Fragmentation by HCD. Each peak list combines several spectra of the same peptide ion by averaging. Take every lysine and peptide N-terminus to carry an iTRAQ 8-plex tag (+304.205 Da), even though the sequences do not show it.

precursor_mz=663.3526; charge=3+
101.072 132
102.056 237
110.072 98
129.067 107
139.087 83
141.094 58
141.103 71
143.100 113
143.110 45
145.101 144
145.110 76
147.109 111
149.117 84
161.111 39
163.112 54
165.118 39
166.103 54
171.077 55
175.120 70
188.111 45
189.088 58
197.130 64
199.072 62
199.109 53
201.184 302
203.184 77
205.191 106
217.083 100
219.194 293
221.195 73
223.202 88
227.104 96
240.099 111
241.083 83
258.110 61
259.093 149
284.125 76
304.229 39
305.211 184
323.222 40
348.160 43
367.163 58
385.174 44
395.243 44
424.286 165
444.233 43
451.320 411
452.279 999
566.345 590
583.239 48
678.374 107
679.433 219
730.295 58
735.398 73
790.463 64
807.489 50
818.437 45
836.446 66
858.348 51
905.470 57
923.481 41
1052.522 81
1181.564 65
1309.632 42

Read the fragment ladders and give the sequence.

The neutral mass is 1987.036 Da for the 3+ precursor at m/z 663.3526.

The y ions, taken from the C-terminus, build up from water plus a proton (19.018):
y1 451.320: +432.302 = K(+304.21)
y2 566.345: +115.025 = D
y3 679.433: +113.088 = L/I
y4 807.489: +128.056 = Q
Gap from the last y ion to MH+: 1180.55 = an unassigned stretch

Stepping through the b ions from the N-terminus, beginning from a proton (1.007):
b1 452.279: +451.272 = F with the terminal +304.21
b3 678.374: +226.095 = a gap consistent with E + P
b4 735.398: +57.024 = G
b5 836.446: +101.048 = T
b6 923.481: +87.035 = S
b7 1052.522: +129.041 = E
b8 1181.564: +129.042 = E
b9 1309.632: +128.068 = Q
Taking water and the last b ion from MH+ leaves 660.40 = an unassigned stretch

What the steps support is F[226.095]GTSEEQLDK; they leave the rest open. L is written for L/I.

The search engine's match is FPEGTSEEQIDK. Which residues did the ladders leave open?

The gap of 226.095 is PE, calculated 226.095.
Calculated mass 1987.036 Da; observed 1987.036 Da.

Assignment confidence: 99%
Identified fragments: imm(Q) 101.07, imm(E) 102.06, int TS-H2O 171.08, int TS 189.09, int SE-H2O 199.07, int PE-CO 199.11, int SE 217.08, int PE 227.10, int EQ-H2O 240.10, int EE-H2O 241.08, int EQ 258.11, int EE 259.09, int PEG 284.13, tag ion 305.21, int PEGT 385.17, y4-H2O++ 395.24, a1 424.29, y1 451.32, b1 452.28, y2 566.35, b3 678.37, y3 679.43, b4 735.40, y4-NH3 790.46, y4 807.49, b5-H2O 818.44, b5 836.45, b6-H2O 905.47, b6 923.48, b7 1052.52, b8 1181.56, b9 1309.63